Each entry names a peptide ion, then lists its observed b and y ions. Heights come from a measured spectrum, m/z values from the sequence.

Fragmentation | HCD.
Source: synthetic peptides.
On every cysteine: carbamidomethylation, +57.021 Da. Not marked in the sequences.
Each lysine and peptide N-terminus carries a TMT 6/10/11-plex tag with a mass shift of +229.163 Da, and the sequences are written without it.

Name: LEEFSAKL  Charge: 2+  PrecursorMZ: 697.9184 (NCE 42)
• 132.102:6 <y1>
• 343.254:100 <b1>
• 472.297:89 <b2>
• 489.360:54 <y2>
• 560.397:36 <y3>
• 601.339:94 <b3>
• 632.371:27 <b7 2+>
• 647.429:60 <y4>
• 748.408:68 <b4>
• 794.497:51 <y5>
• 835.440:60 <b5>
• 906.477:42 <b6>
• 923.540:55 <y6>
• 1052.583:39 <y7>

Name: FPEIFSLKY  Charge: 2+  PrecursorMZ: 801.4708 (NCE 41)
• 377.239:100 <b1>
• 539.339:54 <y2>
• 603.334:55 <b3>
• 652.423:29 <y3>
• 716.418:25 <b4>
• 739.455:54 <y4>
• 863.486:24 <b5>
• 886.524:53 <y5>
• 950.518:25 <b6>
• 999.608:24 <y6>
• 1225.703:68 <y8>

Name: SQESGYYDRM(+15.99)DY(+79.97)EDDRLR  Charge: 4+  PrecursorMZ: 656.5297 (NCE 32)
• 175.119:7 <y1>
• 222.656:16 <y3 2+>
• 280.169:100 <y4 2+>
• 288.203:2 <y2>
• 317.202:1 <b1>
• 337.683:8 <y5 2+>
• 445.261:6 <b2>
• 488.869:8 <y10 3+>
• 523.719:15 <y7 2+>
• 574.303:11 <b3>
• 581.232:2 <y8 2+>
• 581.566:1 <y12 3+>
• 635.921:1 <y13 3+>
• 654.750:1 <y9 2+>
• 654.928:1 <y14 3+>
• 658.309:3 <b9 2+>
• 661.335:2 <b4>
• 683.938:6 <y15 3+>
• 718.357:9 <b5>
• 779.305:2 <b16 3+>
• 789.341:6 <b11 2+>
• 817.000:2 <b17 3+>
• 871.846:1 <y12 2+>
• 881.420:3 <b6>
• 975.377:2 <b13 2+>
• 1025.404:1 <y15 2+>
• 1032.890:12 <b14 2+>
• 1090.404:3 <b15 2+>
• 1159.510:4 <b8>

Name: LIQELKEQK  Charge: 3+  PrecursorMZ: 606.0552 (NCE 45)
• 343.254:100 <b1>
• 376.276:33 <y1>
• 456.338:45 <b2>
• 495.821:6 <y4 2+>
• 504.334:33 <y2>
• 552.363:9 <y5 2+>
• 584.397:33 <b3>
• 592.394:5 <b6 2+>
• 616.884:5 <y6 2+>
• 633.377:33 <y3>
• 656.916:4 <b7 2+>
• 680.914:8 <y7 2+>
• 713.440:50 <b4>
• 720.945:2 <b8 2+>
• 737.456:10 <y8 2+>
• 826.524:21 <b5>
• 990.635:6 <y4>
• 1103.719:4 <y5>
• 1232.761:3 <y6>
• 1360.820:2 <y7>
• 1473.904:2 <y8>

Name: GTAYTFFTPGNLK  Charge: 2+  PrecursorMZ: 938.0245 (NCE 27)
• 287.192:6 <b1>
• 376.276:29 <y1>
• 388.239:11 <b2>
• 459.276:21 <b3>
• 489.360:9 <y2>
• 603.403:4 <y3>
• 622.340:29 <b4>
• 660.424:4 <y4>
• 723.387:28 <b5>
• 757.477:100 <y5>
• 858.525:34 <y6>
• 870.456:28 <b6>
• 1005.593:27 <y7>
• 1017.524:36 <b7>
• 1118.572:59 <b8>
• 1152.661:21 <y8>
• 1253.709:23 <y9>
• 1272.646:2 <b10>
• 1416.772:12 <y10>
• 1487.810:6 <y11>
• 1499.773:11 <b12>
• 1588.857:3 <y12>

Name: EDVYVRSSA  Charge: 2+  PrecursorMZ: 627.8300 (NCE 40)
• 177.087:16 <y2>
• 264.119:5 <y3>
• 359.213:23 <b1>
• 420.220:13 <y4>
• 474.240:100 <b2>
• 496.274:28 <b6 2+>
• 519.289:8 <y5>
• 539.790:6 <b7 2+>
• 573.308:84 <b3>
• 583.306:7 <b8 2+>
• 682.352:13 <y6>
• 736.371:89 <b4>
• 781.420:67 <y7>
• 835.440:25 <b5>
• 896.447:23 <y8>

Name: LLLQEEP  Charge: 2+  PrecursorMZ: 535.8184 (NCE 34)
• 116.071:100 <y1>
• 245.113:1 <y2>
• 343.254:15 <b1>
• 456.338:52 <b2>
• 569.422:76 <b3>
• 697.481:55 <b4>
• 826.524:65 <b5>
• 955.566:56 <b6>

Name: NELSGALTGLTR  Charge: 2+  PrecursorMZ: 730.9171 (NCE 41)
• 175.119:87 <y1>
• 276.167:12 <y2>
• 344.213:55 <b1>
• 389.251:5 <y3>
• 446.272:20 <y4>
• 473.256:95 <b2>
• 547.320:13 <y5>
• 586.340:36 <b3>
• 660.404:10 <y6>
• 673.372:22 <b4>
• 730.393:83 <b5>
• 788.462:22 <y8>
• 801.430:100 <b6>
• 875.495:42 <y9>
• 914.514:37 <b7>
• 988.579:43 <y10>
• 1015.562:12 <b8>
• 1072.584:24 <b9>
• 1117.621:22 <y11>
• 1185.668:4 <b10>

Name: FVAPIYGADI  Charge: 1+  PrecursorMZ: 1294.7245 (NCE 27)
• 377.239:15 <b1>
• 476.307:40 <b2>
• 538.251:7 <y5>
• 547.344:100 <b3>
• 644.397:7 <b4>
• 748.388:29 <y7>
• 757.481:43 <b5>
• 819.425:16 <y8>
• 918.493:3 <y9>
• 920.544:36 <b6>
• 977.566:17 <b7>
• 1048.603:22 <b8>
• 1163.630:36 <b9>

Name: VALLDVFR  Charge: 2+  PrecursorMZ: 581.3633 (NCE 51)
• 175.119:100 <y1>
• 322.187:15 <y2>
• 329.239:56 <b1>
• 400.276:73 <b2>
• 421.256:50 <y3>
• 513.360:57 <b3>
• 536.283:5 <y4>
• 626.444:13 <b4>
• 649.367:2 <y5>
• 741.471:39 <b5>
• 762.451:2 <y6>
• 833.488:3 <y7>

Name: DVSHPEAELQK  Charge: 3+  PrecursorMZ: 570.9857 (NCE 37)
• 252.671:1 <y2 2+>
• 309.213:2 <y3 2+>
• 334.682:41 <b4 2+>
• 345.197:21 <b1>
• 376.276:62 <y1>
• 383.208:6 <b5 2+>
• 444.266:28 <b2>
• 447.730:71 <b6 2+>
• 483.248:35 <b7 2+>
• 504.334:81 <y2>
• 522.300:21 <y7 2+>
• 531.298:100 <b3>
• 547.769:48 <b8 2+>
• 590.830:2 <y8 2+>
• 604.311:6 <b9 2+>
• 617.418:59 <y3>
• 668.357:97 <b4>
• 746.461:32 <y4>
• 817.498:49 <y5>
• 894.452:2 <b6>
• 946.541:15 <y6>
• 1043.593:11 <y7>
• 1094.532:2 <b8>

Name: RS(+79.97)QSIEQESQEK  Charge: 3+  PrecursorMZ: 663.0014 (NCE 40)
• 193.639:12 <b1 2+>
• 277.138:14 <b2 2+>
• 341.168:4 <b3 2+>
• 376.276:100 <y1>
• 384.684:19 <b4 2+>
• 386.271:11 <b1>
• 441.226:7 <b5 2+>
• 505.318:78 <y2>
• 505.747:36 <b6 2+>
• 569.776:23 <b7 2+>
• 633.377:37 <y3>
• 634.298:8 <b8 2+>
• 720.409:74 <y4>
• 849.452:30 <y5>
• 977.510:13 <y6>
• 1106.553:11 <y7>
• 1306.669:3 <y9>

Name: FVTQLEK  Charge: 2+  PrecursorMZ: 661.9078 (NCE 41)
• 376.276:55 <y1>
• 377.239:100 <b1>
• 476.307:48 <b2>
• 505.318:33 <y2>
• 577.355:30 <b3>
• 618.402:27 <y3>
• 705.413:41 <b4>
• 746.461:14 <y4>
• 818.497:16 <b5>
• 847.509:29 <y5>
• 946.577:14 <y6>
• 947.540:15 <b6>

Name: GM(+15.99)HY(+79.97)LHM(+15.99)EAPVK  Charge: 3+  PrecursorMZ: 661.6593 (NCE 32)
• 286.702:2 <y3 2+>
• 376.276:19 <y1>
• 407.661:6 <b4 2+>
• 464.203:7 <b5 2+>
• 475.344:3 <y2>
• 528.789:12 <y7 2+>
• 532.733:27 <b6 2+>
• 571.286:5 <b3>
• 572.397:100 <y3>
• 606.251:8 <b7 2+>
• 643.434:30 <y4>
• 670.772:17 <b8 2+>
• 706.291:20 <b9 2+>
• 772.477:21 <y5>
• 814.316:5 <b4>
• 919.512:8 <y6>
• 927.400:10 <b5>